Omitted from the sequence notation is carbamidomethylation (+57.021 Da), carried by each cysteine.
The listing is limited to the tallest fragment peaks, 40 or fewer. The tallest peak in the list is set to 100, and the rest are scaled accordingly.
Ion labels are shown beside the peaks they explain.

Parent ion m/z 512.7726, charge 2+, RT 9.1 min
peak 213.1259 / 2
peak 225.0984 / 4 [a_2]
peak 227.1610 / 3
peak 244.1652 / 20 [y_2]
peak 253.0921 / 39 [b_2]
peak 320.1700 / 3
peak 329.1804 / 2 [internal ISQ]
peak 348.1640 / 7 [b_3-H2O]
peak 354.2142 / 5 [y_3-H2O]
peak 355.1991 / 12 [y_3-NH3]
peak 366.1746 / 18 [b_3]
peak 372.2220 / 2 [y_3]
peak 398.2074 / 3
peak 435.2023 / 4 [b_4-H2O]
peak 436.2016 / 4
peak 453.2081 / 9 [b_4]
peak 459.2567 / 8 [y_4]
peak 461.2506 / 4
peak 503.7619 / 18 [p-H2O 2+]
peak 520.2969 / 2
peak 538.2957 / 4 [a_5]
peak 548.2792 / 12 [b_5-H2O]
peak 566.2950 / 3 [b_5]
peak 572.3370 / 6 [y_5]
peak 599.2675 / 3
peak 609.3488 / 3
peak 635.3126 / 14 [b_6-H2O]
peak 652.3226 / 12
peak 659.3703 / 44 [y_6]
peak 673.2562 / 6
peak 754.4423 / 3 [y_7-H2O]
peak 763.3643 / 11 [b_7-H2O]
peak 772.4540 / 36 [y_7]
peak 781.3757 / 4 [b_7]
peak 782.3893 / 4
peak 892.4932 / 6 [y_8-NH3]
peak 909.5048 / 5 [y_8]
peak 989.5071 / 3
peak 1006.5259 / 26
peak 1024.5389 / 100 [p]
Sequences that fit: {"DHLSISQPK": 0.99}
PTMs: none
Theoretical neutral mass: 1023.5349 Da
Error: -4.2 ppm
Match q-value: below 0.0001
Protein match: SAGA complex/NuA4 acetyltransferase complex subunit TRA1 (TRA1, P38811)
Protein positions: 2288-2296
Organism: Saccharomyces cerevisiae
Observed mass: 1023.531 Da
Residues whose order the peaks leave open: P8-K9

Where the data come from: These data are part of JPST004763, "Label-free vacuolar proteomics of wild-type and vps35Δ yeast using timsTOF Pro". Species of origin: Saccharomyces cerevisiae. Sample conditions: strain: BY4741; material: isolated vacuoles; genotype: vps35 deletion; time: stationary phase. Digestion was done with trypsin. The peptides were measured on timsTOF Pro.